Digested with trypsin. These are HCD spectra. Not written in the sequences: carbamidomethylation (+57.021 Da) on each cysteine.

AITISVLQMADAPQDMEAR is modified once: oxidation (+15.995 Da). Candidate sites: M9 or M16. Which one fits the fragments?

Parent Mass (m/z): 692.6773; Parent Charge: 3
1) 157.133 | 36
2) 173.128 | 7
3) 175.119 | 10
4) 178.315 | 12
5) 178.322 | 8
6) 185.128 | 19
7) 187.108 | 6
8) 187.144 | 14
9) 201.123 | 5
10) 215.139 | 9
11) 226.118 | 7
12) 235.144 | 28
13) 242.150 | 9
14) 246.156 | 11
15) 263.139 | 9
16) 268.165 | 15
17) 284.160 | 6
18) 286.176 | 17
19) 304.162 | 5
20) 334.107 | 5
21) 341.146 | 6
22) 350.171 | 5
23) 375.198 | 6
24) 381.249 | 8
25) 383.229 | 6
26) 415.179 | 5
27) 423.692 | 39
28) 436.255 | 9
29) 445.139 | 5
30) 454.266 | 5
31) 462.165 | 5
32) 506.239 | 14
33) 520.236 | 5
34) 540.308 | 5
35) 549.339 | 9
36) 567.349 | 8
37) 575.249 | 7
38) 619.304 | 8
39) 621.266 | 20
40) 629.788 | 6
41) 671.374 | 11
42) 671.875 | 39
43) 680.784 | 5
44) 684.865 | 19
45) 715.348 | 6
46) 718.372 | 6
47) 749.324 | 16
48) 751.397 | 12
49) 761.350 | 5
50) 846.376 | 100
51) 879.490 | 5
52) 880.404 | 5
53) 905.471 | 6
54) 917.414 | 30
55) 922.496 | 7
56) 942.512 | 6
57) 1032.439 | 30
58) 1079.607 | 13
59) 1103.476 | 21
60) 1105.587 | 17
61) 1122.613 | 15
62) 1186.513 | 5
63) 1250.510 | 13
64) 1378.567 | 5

Compatible with y7++ at 423.692, y7+ at 846.376 and y8+ at 917.414: M9. Not compatible: M16. The modification resides on M9; written in full, AITISVLQM(ox)ADAPQDMEAR.

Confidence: 99%
Assignments:
a2+: 157.133
IS-CO internal: 173.128
y1+: 175.119
b2+: 185.128
SV internal: 187.108
IT-CO internal: 187.144
IS internal: 201.123
IT internal: 215.139
PQ internal: 226.118
LQ internal: 242.150
y2+: 246.156
b3-H2O+: 268.165
b3+: 286.176
M(ox)AD internal: 334.107
PQD internal: 341.146
y3+: 375.198
b4-H2O+: 381.249
y7-NH3++: 415.179
y7++: 423.692
QM(ox)AD internal: 462.165
y4+: 506.239
b6-H2O+: 567.349
y5+: 621.266
y12-H2O++: 680.784
y6+: 749.324
y7+: 846.376
y8+: 917.414
y9+: 1032.439
y10+: 1103.476
y11-CH4SO+: 1186.513
y11+: 1250.510
y12+: 1378.567